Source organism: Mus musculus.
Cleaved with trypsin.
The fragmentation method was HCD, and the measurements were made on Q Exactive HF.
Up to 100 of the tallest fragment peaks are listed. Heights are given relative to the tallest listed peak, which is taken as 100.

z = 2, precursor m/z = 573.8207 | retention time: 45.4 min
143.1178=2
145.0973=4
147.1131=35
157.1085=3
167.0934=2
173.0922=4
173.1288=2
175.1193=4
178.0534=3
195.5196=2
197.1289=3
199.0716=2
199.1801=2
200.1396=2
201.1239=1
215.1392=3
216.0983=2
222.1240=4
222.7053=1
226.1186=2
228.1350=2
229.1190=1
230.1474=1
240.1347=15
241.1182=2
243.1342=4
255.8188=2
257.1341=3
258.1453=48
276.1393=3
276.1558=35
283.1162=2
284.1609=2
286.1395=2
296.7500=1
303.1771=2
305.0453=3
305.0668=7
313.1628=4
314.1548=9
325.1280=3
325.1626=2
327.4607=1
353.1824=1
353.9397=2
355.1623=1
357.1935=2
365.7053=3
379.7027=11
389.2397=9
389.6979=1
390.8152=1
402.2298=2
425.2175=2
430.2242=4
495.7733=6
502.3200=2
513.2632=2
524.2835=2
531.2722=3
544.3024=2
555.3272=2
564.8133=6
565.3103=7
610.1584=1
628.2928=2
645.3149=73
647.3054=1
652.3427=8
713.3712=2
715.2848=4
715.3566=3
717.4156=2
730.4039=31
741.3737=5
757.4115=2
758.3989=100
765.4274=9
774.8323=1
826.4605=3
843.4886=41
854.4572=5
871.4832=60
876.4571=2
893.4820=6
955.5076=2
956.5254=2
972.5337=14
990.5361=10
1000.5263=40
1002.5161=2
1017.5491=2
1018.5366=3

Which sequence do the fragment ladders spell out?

A precursor at m/z 573.8207 with charge 2+ means a neutral mass of 1145.627 Da.

For the y series, read from the C-terminus and start from water plus a proton (19.018):
y1 147.1131: +128.0953 = K
y2 276.1558: +129.0427 = E
y3 389.2397: +113.0839 = L/I
y4 502.3200: +113.0803 = L/I
y6 717.4156: +215.0956 = possibly N + T, or Q + S
y8 990.5361: +273.1205 = possibly C(+57.02) + L/I, or S + W
The gap from the last y ion to the whole peptide (MH+) is 156.10, which corresponds to R

b series, N-terminal residue first, counted from a proton (1.007):
b 430.2242: +429.2169 = a gap of unknown composition
b 531.2722: +101.0480 = T
b 645.3149: +114.0427 = N
b 758.3989: +113.0840 = L/I
b 871.4832: +113.0843 = L/I
b 1000.5263: +129.0431 = E
From the final b ion to the full peptide (MH+, water subtracted): 128.10 = K

So far the sequence reads R<gap 273.1205>TNLLEK, with masses in place of the unread parts. Mass does not tell L from I, so L stands for either.

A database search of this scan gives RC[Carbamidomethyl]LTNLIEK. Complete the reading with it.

273.1205 Da is C[Carbamidomethyl]L, whose residues add up to 273.115.
Its calculated mass is 1145.623 Da, and the precursor gives 1145.627.

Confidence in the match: 99%
Peak assignments:
- y1, 147.1131
- internal LT-H2O, 197.1289
- internal NL-CO, 200.1396
- internal LT, 215.1392
- internal TN, 216.0983
- internal NL, 228.1350
- internal IE, 243.1342
- b4-H2O 2+, 257.1341
- y2-H2O, 258.1453
- y2, 276.1558
- b5-H2O 2+, 314.1548
- b6 2+, 379.7027
- y3, 389.2397
- a3, 402.2298
- b3, 430.2242
- y8 2+, 495.7733
- y4, 502.3200
- b4-H2O, 513.2632
- b4, 531.2722
- prec-H2O 2+, 564.8133
- prec-NH3 2+, 565.3103
- b5-NH3, 628.2928
- b5, 645.3149
- y6, 717.4156
- a6, 730.4039
- b6-NH3, 741.3737
- b6, 758.3989
- a7, 843.4886
- b7-NH3, 854.4572
- b7, 871.4832
- a8, 972.5337
- y8, 990.5361
- b8, 1000.5263